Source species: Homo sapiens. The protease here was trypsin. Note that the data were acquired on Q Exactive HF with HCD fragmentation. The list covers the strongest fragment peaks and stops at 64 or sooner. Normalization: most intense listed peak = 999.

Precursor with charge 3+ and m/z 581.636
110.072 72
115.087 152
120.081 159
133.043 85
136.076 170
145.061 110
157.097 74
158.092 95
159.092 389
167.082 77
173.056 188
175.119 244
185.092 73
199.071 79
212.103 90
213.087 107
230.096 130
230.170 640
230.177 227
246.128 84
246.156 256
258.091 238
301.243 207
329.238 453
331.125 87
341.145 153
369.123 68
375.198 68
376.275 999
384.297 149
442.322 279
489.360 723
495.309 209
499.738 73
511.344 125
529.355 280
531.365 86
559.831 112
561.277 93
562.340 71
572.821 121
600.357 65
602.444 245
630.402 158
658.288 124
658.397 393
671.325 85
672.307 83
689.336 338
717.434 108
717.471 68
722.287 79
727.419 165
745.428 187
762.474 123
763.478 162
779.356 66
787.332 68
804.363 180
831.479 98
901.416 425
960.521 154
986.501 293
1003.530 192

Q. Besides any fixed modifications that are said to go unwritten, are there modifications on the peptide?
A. Reportable modification: yes; a TMT 6/10/11-plex tag on the N-terminus.

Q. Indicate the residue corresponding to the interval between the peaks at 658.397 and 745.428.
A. That is a gap of 87.031, so it matches serine (S) (residue mass 87.032).

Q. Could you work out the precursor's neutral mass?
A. M = (m/z − 1.00728) × 3 = 1741.886 Da.

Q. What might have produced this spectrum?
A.
1. (tmt)-VISESPPDQWEAR (confidence 99%)

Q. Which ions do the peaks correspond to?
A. 158.092 (y(1)-NH3); 159.092 (imm(W)); 175.119 (y(1)); 230.170 (cleaved tag); 246.156 (y(2)); 301.243 (a(1)); 329.238 (b(1)); 341.145 (int. PDQ); 375.198 (y(3)); 442.322 (b(2)); 499.738 (y(8)^2); 511.344 (b(3)-H2O); 529.355 (b(3)); 561.277 (y(4)); 630.402 (a(4)); 658.397 (b(4)); 671.325 (y(5)-H2O); 672.307 (y(5)-NH3); 689.336 (y(5)); 717.434 (a(5)); 727.419 (b(5)-H2O); 745.428 (b(5)); 787.332 (y(6)-NH3); 804.363 (y(6)); 901.416 (y(7))

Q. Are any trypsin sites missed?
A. It has none.

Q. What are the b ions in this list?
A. b1, b2, b3, b4 and b5.

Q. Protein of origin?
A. Stalled ribosome sensor GCN1 (GCN1, Q92616), residues 1222 to 1234.